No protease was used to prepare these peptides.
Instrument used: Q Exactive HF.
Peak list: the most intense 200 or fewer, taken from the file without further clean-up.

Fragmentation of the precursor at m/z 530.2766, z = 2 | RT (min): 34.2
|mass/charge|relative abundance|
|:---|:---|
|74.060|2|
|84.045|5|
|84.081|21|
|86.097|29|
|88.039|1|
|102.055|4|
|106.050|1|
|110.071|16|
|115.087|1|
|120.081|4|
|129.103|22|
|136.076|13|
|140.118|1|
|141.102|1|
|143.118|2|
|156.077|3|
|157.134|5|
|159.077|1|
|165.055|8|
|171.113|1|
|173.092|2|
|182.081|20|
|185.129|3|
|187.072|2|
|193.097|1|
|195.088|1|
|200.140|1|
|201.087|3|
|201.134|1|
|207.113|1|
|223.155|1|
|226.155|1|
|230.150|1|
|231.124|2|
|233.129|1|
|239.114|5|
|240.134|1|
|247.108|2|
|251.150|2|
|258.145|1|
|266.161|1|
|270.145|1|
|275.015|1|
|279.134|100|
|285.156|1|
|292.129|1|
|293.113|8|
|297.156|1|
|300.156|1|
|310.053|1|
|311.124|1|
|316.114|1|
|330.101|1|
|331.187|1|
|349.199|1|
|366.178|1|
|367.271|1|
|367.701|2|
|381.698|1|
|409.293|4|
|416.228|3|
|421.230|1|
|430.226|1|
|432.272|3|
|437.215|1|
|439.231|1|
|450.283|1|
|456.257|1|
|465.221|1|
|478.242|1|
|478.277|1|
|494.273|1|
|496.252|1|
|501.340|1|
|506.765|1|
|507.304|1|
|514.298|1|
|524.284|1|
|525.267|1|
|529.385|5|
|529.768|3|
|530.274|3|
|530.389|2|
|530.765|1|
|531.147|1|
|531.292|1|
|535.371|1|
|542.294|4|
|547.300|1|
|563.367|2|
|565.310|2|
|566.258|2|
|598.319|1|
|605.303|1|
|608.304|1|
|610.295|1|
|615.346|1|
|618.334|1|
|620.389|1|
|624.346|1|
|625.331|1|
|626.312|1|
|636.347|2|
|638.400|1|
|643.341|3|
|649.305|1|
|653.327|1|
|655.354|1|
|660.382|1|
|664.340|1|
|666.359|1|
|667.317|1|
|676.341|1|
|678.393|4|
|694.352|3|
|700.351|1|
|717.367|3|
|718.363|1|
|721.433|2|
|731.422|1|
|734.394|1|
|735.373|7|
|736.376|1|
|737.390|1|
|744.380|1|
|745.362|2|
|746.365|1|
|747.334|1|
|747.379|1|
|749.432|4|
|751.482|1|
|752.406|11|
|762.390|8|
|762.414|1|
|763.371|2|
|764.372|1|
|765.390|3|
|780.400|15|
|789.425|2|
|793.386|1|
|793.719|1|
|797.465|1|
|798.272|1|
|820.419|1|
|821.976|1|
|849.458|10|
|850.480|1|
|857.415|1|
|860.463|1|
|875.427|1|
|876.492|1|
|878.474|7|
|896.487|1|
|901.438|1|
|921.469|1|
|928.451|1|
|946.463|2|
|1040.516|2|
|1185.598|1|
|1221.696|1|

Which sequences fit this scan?
  IAKHIDAEY, 0.99

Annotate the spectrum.
84.045 (imm E-H2O); 84.081 (imm K-NH3); 86.097 (imm L/I); 88.039 (imm D); 102.055 (imm E); 110.071 (imm H); 136.076 (imm Y); 157.134 (a(2)); 182.081 (y(1)); 185.129 (b(2)); 293.113 (y(2)-H2O); 300.156 (internal-IDA); 311.124 (y(2)); 316.114 (internal-DAE); 331.187 (b(6)-NH3²⁺); 366.178 (internal-HID); 432.272 (b(4)-H2O); 437.215 (internal-HIDA); 450.283 (b(4)); 465.221 (y(8)-NH3²⁺); 494.273 (internal-KHID); 530.274 (p²⁺); 535.371 (a(5)); 563.367 (b(5)); 660.382 (b(6)-H2O); 678.393 (b(6)); 721.433 (a(7)); 731.422 (b(7)-H2O); 747.334 (y(6)); 749.432 (b(7)); 850.480 (a(8)); 857.415 (y(7)-H2O); 860.463 (b(8)-H2O); 875.427 (y(7)); 878.474 (b(8)); 928.451 (y(8)-H2O); 946.463 (y(8))

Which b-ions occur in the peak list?
b2, b4, b5, b6, b7 and b8.

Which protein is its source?
Short/branched chain specific acyl-CoA dehydrogenase, mitochondrial (ACADSB, P45954, Homo sapiens), residues 424 to 432.

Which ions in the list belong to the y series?
y1, y2, y6, y7 and y8.

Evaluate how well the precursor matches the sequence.
Calculation gives m/z 530.2771, hence an error of -1.0 ppm.